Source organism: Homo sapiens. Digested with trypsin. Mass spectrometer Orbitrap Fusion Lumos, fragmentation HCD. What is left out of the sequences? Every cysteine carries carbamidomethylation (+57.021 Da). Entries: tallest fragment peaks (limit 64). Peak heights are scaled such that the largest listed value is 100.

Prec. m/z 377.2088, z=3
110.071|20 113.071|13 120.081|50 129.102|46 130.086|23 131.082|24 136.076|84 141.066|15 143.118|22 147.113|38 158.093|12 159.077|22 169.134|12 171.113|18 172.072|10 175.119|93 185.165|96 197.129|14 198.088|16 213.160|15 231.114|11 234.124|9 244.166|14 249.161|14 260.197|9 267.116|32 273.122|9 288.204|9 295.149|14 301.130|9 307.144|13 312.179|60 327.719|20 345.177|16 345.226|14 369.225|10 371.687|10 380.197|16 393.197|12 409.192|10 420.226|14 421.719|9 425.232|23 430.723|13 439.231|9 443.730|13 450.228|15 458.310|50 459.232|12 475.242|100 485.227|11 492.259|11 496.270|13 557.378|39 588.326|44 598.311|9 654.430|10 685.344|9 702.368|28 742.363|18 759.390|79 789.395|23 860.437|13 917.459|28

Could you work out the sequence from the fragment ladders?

Neutral precursor mass: 1128.605 Da, from m/z 377.2088 at charge 3+.

The y ladder begins at 19.018 (water plus a proton) and is read from the C-terminus:
y1 175.119: +156.101 = R
y2 312.179: +137.060 = H
y3 475.242: +163.063 = Y
y4 588.326: +113.084 = L/I
y5 702.368: +114.042 = N
y6 759.390: +57.022 = G
y7 860.437: +101.047 = T
y8 917.459: +57.022 = G
Gap between the last y ion and the whole peptide (MH+): 212.15 = possibly L/I + V (order not shown)

Reading, N- to C-terminus: [212.15 Da]GTGNLYHR (unresolved stretches are given as masses). Leu and Ile weigh the same, so both are written L.

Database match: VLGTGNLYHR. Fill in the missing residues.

VL accounts for the 212.15 gap (calc. 212.152).
The peptide's calculated mass is 1128.604 Da.

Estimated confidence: almost certain
Fragment matches: 475.242 = y3, 185.165 = a2, 175.119 = y1, 136.076 = immonium Y, 759.390 = y6, 312.179 = y2, 588.326 = y4, 917.459 = y8, 702.368 = y5, 131.082 = GT-28 internal, 143.118 = LG-28 internal, 159.077 = GT internal, 110.071 = immonium H, 742.363 = y6-17, 171.113 = LG internal, 380.197 = y6(2+), 141.066 = GT-18 internal, 450.228 = y8-18(2+), 213.160 = b2, 295.149 = y2-17, 430.723 = y7(2+), 860.437 = y7, 459.232 = y8(2+), 158.093 = y1-17, 371.687 = y6-17(2+), 172.072 = GN internal, 421.719 = y7-18(2+), 301.130 = YH internal, 273.122 = TGN internal, 685.344 = y5-17